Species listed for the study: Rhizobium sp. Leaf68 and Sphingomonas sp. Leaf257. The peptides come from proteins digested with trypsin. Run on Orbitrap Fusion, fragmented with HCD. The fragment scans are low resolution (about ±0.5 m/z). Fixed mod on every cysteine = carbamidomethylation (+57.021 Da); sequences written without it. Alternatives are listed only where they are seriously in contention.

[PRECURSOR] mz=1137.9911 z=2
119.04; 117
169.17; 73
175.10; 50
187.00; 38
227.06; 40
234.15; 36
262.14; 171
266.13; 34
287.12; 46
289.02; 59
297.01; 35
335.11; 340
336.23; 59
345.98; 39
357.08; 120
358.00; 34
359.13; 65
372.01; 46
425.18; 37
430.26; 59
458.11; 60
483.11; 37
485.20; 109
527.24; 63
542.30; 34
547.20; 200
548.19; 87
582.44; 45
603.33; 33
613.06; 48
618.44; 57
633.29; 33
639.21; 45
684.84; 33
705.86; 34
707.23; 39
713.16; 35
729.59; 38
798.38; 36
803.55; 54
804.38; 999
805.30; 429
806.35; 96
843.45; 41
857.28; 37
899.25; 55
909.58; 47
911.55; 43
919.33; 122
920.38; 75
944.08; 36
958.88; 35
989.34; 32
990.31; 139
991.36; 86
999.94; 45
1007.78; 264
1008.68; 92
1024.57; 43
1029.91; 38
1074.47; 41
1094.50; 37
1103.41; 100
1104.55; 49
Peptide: TCPVCQGAGQIIADPCPDCR
Reliability: very high
Mods: only the fixed ones | Molecular formula: C90H147N29O32S4 | Calculated mass: 2273.9650 Da | Mass error: +1.2 ppm | Explained intensity: 61% | Bonds covered: 11 of 19 | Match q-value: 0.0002 | Order not shown by the fragments: T1-C2, C5-I11, P17-D18
Labelled peaks: y1+ 175.10, a2+ 234.15, b2+ 262.14, y2+ 335.11, b3+ 359.13, a4+ 430.26, b4+ 458.11, y4+ 547.20, y4+ M+1 548.19, y5+ 707.23, y6+ 804.38, y6+ M+1 805.30, b8-NH3+ 857.28, y7+ 919.33, y7+ M+1 920.38, y17++ 958.88, y8+ 990.31, y8+ M+1 991.36, y18++ 1007.78, y9+ 1103.41, y9+ M+1 1104.55